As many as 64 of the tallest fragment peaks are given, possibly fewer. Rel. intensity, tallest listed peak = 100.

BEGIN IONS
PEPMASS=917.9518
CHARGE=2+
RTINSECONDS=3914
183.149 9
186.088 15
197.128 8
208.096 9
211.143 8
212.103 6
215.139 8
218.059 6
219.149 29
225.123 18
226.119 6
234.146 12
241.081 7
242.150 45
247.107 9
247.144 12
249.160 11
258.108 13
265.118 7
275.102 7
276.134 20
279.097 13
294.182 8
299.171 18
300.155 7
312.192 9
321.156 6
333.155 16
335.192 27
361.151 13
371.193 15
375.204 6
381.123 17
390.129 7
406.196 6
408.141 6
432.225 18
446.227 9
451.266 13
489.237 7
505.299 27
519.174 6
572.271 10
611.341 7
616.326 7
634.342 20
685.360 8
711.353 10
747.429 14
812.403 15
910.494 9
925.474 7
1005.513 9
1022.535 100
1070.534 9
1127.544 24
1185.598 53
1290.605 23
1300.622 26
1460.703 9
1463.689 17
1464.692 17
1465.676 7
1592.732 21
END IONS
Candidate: VFQGIYGC[Carbamidomethyl]YLEGITSK
Certainty: 90%
Precursor error: -4.4 ppm | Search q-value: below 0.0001 | From protein: Dynein heavy chain (LMXM_23_1310, E9AWF1) | Organism: Leishmania mexicana | Measured neutral mass: 1833.889 Da
Assignments: [(219.149, "a2"), (234.146, "y2"), (247.144, "b2"), (299.171, "internal QGI"), (300.155, "internal LEG"), (333.155, "internal FQG"), (335.192, "y3"), (375.204, "b3"), (381.123, "internal YGC[Carbamidomethyl]"), (406.196, "internal YLE"), (432.225, "b4"), (505.299, "y5"), (616.326, "y6-H2O"), (634.342, "y6"), (747.429, "y7"), (910.494, "y8"), (1127.544, "y10"), (1290.605, "y11"), (1460.703, "y13")]

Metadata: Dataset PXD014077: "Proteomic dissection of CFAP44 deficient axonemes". This one is from Leishmania mexicana MHOM/GT/2001/U1103. Experimental condition: strain: MHOM/GT/2001/U1103 Cas9 T7; material: flagellar skeletons (axonemes) of promastigotes; genotype: parental (Cas9 T7); extract: detergent- and salt-insoluble flagellar skeleton fraction. The protein sample was treated with trypsin for digestion. Acquisition: HCD on Q Exactive.